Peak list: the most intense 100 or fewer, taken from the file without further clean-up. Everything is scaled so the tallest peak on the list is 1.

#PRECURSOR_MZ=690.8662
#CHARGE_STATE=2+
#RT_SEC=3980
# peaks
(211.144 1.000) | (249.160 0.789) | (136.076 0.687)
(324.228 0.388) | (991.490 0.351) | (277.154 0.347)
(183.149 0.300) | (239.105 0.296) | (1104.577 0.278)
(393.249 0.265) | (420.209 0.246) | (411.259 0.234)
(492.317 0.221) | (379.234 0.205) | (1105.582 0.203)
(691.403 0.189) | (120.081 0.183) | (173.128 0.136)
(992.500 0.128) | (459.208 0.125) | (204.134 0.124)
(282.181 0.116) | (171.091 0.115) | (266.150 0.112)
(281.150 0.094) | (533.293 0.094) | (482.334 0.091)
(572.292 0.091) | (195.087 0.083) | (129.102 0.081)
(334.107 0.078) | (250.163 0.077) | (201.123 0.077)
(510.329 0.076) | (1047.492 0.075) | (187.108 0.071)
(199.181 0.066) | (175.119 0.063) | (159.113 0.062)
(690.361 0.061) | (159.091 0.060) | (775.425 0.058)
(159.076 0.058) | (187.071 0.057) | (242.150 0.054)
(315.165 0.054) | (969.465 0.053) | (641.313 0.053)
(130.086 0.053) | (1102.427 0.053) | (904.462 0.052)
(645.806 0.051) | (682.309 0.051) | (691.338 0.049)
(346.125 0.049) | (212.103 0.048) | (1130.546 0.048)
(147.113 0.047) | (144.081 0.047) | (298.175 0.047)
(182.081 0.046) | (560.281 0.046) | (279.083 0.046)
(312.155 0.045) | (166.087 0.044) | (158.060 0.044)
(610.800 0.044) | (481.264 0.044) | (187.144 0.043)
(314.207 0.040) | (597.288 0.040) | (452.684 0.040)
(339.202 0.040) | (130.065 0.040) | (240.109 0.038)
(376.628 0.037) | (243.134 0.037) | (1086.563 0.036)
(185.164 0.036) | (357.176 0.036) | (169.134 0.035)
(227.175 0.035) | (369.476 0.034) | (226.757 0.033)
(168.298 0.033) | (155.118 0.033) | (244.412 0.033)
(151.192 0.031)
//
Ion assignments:
ion	m/z
a2	249.160
immonium Y	136.076
y9	991.490
b2	277.154
y10	1104.577
y4	420.209
y10 isotope	1105.582
y9 isotope	992.500
ISEE internal	459.208
y2	204.134
y5	533.293
y1-H2O	129.102
a2 isotope	250.163
y2-NH3	187.108
y7	775.425
y3-H2O	315.165
y1-NH3	130.086
y8	904.462
SEE internal	346.125
y1	147.113
IIS internal	314.207
y10-H2O	1086.563
Best match: YIISEELISEGK
Est. probability: 0.99
Elemental formula: C62H101N13O22 | Monoisotopic mass: 1379.7184 Da | Error: -0.4 ppm | Share of listed intensity explained: 38% | Bond coverage: 8 of 11 | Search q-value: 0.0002 | Protein match: ADP-sugar pyrophosphatase (NUDT5, Q9UKK9) | Precursor neutral mass: 1379.718 Da | Cleavage: one end was not made by the enzyme | Residues whose order the peaks leave open: Y1-I2, E6-L7, S9-E10

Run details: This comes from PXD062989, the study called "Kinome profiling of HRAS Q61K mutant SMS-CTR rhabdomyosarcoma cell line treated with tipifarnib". Source species: Homo sapiens. Sample details: strain: SMS-CTR; material: rhabdomyosarcoma cell line; genotype: HRAS Q61K mutant; extract: multiplexed kinase inhibitor bead enrichment. The digest was prepared with trypsin. These are HCD spectra acquired on Q Exactive HF.